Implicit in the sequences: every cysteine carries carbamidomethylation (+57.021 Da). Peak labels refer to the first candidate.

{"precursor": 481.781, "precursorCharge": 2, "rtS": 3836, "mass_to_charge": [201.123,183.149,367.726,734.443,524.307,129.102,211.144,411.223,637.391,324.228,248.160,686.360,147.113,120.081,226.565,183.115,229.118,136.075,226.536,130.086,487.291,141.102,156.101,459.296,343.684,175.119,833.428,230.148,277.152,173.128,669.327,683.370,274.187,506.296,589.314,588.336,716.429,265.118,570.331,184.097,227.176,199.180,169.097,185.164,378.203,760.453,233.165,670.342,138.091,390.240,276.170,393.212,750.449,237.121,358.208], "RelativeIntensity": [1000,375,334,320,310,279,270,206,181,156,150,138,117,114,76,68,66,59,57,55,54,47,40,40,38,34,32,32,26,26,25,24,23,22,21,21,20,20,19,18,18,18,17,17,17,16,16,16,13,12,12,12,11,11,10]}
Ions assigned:
- y1, 147.113
- y2, 248.160
- y3, 411.223
- y4, 524.307
- y5, 637.391
- y6, 734.443
- y6++, 367.726
- b2, 229.118
- y1-H2O, 129.102
- y1-NH3, 130.086
- y2-H2O, 230.148
- y3-H2O, 393.212
- y4-H2O, 506.296
- y6-H2O, 716.429
- a2, 201.123
- internal-LP-CO, 183.149
- internal-II-CO, 199.180
- internal-LP, 211.144
- internal-II, 227.176
- internal-YT-CO, 237.121
- internal-YT, 265.118
- internal-IY, 277.152
- internal-LPI, 324.228
- internal-IYT, 378.203
- internal-IIY, 390.240
- internal-PIIY, 487.291
- internal-PIIYT, 588.336
- imm Y, 136.075
Candidates:
1) DLPIIYTK	99%
PTMs: none
Formula: C46H75N9O13
Explained intensity: 81%
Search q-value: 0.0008
Source protein: Nicotinamidase-like amidase (Ferpe_0913, H9UBY1)
Taxon: Fervidobacterium pennivorans
Precursor neutral mass: 961.547 Da

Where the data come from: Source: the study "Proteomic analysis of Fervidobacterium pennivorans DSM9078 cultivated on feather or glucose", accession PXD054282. The sample was sourced from Fervidobacterium pennivorans DSM 9078. Recorded for this sample: strain: DSM 9078; genome: CP003260. The protein sample was treated with trypsin for digestion. For these measurements the instrument was Orbitrap Exploris 480.